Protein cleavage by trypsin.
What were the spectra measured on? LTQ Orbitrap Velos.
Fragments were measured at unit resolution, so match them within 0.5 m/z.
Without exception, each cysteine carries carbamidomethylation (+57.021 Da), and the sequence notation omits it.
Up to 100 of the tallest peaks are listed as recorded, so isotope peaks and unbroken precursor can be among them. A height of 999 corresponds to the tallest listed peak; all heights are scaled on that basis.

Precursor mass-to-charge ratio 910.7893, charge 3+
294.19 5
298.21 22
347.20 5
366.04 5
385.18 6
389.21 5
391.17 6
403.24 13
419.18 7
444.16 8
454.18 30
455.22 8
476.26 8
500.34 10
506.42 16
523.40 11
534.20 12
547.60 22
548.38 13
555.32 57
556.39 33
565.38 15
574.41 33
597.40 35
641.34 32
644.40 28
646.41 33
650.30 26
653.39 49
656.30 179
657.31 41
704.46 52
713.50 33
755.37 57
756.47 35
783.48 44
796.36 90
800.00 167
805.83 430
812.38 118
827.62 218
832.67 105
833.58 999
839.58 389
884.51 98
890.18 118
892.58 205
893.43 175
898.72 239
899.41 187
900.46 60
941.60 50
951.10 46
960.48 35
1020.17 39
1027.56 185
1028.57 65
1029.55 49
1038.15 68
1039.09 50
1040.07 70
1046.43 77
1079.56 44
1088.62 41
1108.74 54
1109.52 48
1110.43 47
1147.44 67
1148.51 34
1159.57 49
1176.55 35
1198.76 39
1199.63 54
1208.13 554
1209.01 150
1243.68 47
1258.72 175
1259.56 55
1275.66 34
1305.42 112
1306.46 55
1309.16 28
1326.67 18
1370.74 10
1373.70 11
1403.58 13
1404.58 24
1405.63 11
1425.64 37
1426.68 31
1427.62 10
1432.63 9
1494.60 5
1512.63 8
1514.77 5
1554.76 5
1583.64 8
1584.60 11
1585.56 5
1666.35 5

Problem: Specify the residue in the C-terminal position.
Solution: Arginine, written R.

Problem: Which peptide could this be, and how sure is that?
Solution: LTTPTYGDLNHLVSATM[+15.9949]SGVTTCLR[+6.0201] (high)

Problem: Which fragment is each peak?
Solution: y3 at 454.18 | y4 at 555.32 | y5 at 656.30 | y6 at 755.37 | y7 at 812.38 | y8 at 899.41 | y9 at 1046.43 | y10 at 1147.44 | y10^2 at 574.41 | y12 at 1305.42 | y12^2 at 653.39 | y13 at 1404.58 | y15^2 at 827.62 | y17^2 at 941.60 | y19^2 at 1027.56 | y21^2 at 1159.57 | y22^2 at 1208.13 | y22^3 at 805.83 | y23^2 at 1258.72 | y23^3 at 839.58 | y24^2 at 1309.16 | b13 at 1425.64 | b13^2 at 713.50 | b20^2 at 1038.15 | b21^2 at 1088.62 | b24^2 at 1275.66 | b3-18 at 298.21 | b15-18^2 at 783.48 | b21-18^2 at 1079.56 | y22-18^3 or y22-17^3 at 800.00 | y23-18^3 or b16-18^2 at 833.58 | y3 isotope at 455.22 | y5 isotope at 657.31 | y6 isotope at 756.47 | y8 isotope at 900.46 | y10 isotope at 1148.51 | y12 isotope at 1306.46 | y13 isotope at 1405.63 | b13 isotope at 1426.68

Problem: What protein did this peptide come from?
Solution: Tubulin beta-4A chain (TUBB4A, P04350), residues 217 to 241; the same sequence is also encoded elsewhere (other genes: 4).